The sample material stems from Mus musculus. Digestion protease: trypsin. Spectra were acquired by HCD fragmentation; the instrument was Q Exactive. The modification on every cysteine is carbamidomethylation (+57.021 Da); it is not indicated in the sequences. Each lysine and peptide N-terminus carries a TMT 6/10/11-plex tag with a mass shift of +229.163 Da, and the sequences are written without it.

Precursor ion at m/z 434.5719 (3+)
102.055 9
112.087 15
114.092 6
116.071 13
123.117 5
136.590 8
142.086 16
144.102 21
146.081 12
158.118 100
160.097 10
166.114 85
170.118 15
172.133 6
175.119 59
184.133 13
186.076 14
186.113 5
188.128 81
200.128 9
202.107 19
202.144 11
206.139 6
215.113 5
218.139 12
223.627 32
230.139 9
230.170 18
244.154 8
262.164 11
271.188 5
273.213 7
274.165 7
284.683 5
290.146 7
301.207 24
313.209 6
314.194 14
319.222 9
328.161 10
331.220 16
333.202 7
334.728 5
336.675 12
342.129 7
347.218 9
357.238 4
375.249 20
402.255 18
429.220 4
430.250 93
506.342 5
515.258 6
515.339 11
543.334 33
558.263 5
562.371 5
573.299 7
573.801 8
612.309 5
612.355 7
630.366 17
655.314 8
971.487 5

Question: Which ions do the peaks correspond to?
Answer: 102.055: E immonium, 112.087: R-NH3 immonium, 166.114: y(2)++, 175.119: y(1), 215.113: y(3)-NH3++, 223.627: y(3)++, 230.170: intact tag, 273.213: a(1), 301.207: b(1), 313.209: y(2)-H2O, 314.194: y(2)-NH3, 328.161: y(5)-NH3++, 331.220: y(2), 336.675: y(5)++, 342.129: PED internal, 402.255: a(2), 429.220: y(3)-NH3, 430.250: b(2), 515.339: a(3), 543.334: b(3), 558.263: y(4)-NH3, 612.355: b(4)-H2O, 630.366: b(4), 655.314: y(5)-NH3, 971.487: b(7)

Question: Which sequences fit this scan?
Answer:
1. AELSPEDRR | 0.99

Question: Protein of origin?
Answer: Coiled-coil domain-containing protein 167 (Ccdc167, Q9D162), residues 39 to 47.